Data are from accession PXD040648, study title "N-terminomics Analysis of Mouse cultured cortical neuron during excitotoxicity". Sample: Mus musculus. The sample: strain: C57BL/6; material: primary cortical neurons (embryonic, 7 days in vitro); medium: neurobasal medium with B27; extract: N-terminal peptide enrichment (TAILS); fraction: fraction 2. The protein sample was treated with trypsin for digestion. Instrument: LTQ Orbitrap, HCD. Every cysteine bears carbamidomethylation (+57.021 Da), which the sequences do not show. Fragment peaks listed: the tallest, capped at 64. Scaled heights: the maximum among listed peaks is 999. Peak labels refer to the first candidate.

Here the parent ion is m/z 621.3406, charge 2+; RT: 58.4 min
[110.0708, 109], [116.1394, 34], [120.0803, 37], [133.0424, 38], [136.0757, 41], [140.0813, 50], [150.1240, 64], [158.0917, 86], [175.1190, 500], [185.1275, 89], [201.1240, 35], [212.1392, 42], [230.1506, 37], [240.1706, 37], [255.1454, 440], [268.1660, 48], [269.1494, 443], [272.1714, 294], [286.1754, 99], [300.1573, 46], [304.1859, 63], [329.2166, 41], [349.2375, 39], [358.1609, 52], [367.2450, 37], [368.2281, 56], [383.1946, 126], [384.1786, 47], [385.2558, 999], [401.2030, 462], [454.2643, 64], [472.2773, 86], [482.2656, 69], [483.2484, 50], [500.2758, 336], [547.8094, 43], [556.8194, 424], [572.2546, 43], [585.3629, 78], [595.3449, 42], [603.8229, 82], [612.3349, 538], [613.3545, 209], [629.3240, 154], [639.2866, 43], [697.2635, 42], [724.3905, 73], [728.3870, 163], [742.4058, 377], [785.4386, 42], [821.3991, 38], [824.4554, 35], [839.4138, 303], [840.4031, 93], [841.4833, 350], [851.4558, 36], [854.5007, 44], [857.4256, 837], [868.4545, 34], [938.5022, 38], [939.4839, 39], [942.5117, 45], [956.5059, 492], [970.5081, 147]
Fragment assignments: y1-NH3 (158.0917), y1 (175.1190), y2-NH3 (255.1454), b2-H2O (268.1660), b2-NH3 (269.1494), y2 (272.1714), b2 (286.1754), int LED (358.1609), y3-H2O (367.2450), y3-NH3 (368.2281), b3-H2O (383.1946), b3-NH3 (384.1786), y3 (385.2558), b3 (401.2030), a4 (472.2773), b4-H2O (482.2656), b4-NH3 (483.2484), b4 (500.2758), y9-H2O²⁺ (547.8094), y9²⁺ (556.8194), a5 (585.3629), b5-H2O (595.3449), p-H2O²⁺ (612.3349), b5 (613.3545), y5 (629.3240), b6-H2O (724.3905), y7-NH3 (824.4554), b7-H2O (839.4138), b7-NH3 (840.4031), y7 (841.4833), b7 (857.4256), y8-H2O (938.5022), y8-NH3 (939.4839), a8 (942.5117), y8 (956.5059), b8 (970.5081)
Candidate peptides:
* EK[Dimethyl]DVLEDIPR	good, 90%
Chemical formula: C54H92N14O19; Intensity explained: 82%; Bonds covered: 8 of 9; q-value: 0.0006; Protein: Microtubule-associated protein 2 (Map2, P20357); Protein's organism: Mus musculus; Neutral mass: 1240.667 Da; Order not fixed by the main ion series: E6-D7